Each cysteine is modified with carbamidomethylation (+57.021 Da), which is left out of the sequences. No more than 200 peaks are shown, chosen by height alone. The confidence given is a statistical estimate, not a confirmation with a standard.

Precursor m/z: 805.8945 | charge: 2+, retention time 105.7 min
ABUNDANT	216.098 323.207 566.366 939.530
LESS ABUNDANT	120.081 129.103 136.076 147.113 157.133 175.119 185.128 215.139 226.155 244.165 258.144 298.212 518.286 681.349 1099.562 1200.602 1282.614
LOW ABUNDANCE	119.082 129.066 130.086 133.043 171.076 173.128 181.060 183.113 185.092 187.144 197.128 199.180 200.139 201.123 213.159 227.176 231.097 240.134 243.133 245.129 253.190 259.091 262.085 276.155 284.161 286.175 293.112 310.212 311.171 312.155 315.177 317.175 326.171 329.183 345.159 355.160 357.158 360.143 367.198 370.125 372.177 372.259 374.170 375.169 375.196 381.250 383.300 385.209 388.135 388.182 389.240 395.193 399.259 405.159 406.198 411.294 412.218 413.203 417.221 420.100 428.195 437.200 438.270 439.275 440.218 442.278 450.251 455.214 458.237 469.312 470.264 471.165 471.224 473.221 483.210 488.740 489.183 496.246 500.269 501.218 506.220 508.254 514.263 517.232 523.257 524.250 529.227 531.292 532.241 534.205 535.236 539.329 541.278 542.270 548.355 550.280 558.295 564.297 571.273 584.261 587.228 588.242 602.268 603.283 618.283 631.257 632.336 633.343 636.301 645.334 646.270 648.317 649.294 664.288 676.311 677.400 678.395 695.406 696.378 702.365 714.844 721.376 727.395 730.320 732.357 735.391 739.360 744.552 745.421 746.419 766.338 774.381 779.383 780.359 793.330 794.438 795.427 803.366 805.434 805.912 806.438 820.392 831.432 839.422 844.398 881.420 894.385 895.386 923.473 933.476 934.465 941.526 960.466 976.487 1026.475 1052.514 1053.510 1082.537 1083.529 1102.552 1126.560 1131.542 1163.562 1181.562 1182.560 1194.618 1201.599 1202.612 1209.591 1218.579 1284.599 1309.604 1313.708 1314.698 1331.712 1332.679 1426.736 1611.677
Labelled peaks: {"147.113": "y1", "276.155": "y2", "389.240": "y3", "518.286": "y4", "681.349": "y5", "794.438": "y6", "923.473": "y7", "1052.514": "y8", "1181.562": "y9", "1282.614": "y10", "216.098": "b2", "329.183": "b3", "129.103": "y1-H2O", "130.086": "y1-NH3", "258.144": "y2-H2O", "500.269": "y4-H2O", "1163.562": "y9-H2O", "311.171": "b3-H2O", "312.155": "b3-NH3", "412.218": "b4-H2O", "413.203": "b4-NH3", "360.143": "int TEE", "370.125": "int EEE-H2O", "372.177": "int EEL", "388.135": "int EEE", "406.198": "int ELY", "489.183": "int TEEE", "501.218": "int EEEL", "136.076": "Imm-Y", "1053.510": "y8 13C", "1182.560": "y9 13C"}
Interpretation: TNLTEEELYEIEK [0.99]
Mods: none; Elemental formula: C70H111N15O28; Theoretical neutral mass: 1609.7723 Da; Precursor mass error: +1.3 ppm; Matched intensity: 25%; Bond coverage: 11 of 12; Source protein: Small nuclear ribonucleoprotein Sm D2 (G4VT90); Precursor neutral mass: 1609.774 Da; Order not fixed by the main ion series: T1-N2

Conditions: Material from Schistosoma mansoni was analysed. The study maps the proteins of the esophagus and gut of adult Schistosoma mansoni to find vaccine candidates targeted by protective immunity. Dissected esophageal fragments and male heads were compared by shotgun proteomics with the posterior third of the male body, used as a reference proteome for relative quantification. Sample conditions: material: male head; time: adult, 45 days after mouse infection; sex: male. Peptides were generated by digestion with trypsin.